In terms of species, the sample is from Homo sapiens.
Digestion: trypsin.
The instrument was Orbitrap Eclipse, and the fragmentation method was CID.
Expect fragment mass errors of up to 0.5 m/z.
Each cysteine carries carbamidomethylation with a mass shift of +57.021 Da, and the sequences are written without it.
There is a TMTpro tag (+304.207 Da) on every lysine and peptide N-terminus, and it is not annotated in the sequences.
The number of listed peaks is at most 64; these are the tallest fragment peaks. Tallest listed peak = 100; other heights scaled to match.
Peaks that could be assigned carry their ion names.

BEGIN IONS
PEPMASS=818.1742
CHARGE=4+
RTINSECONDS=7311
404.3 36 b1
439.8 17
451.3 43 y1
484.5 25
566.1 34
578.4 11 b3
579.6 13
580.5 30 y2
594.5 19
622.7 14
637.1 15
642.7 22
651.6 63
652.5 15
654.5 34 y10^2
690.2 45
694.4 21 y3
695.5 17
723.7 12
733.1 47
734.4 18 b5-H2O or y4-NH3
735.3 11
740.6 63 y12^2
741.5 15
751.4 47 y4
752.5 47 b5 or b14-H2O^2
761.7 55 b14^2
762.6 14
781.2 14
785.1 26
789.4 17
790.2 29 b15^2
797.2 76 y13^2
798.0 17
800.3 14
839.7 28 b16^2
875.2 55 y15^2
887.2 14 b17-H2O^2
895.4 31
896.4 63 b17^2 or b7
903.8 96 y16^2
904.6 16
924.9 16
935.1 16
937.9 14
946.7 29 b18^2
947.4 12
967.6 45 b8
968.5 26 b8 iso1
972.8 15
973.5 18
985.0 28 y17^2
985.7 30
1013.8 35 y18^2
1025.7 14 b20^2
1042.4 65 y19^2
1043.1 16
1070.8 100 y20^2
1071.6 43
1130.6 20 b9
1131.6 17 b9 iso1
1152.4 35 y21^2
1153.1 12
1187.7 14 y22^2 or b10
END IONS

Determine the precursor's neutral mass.
3268.668 Da = 4 × (m/z − 1.00728).

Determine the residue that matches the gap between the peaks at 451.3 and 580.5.
The two peaks differ by 129.2; this matches glutamate (E), residue mass 129.0.

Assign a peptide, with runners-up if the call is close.
VSSSSSGAYGGGYGGVLTASDGLLAGNEK (very strong)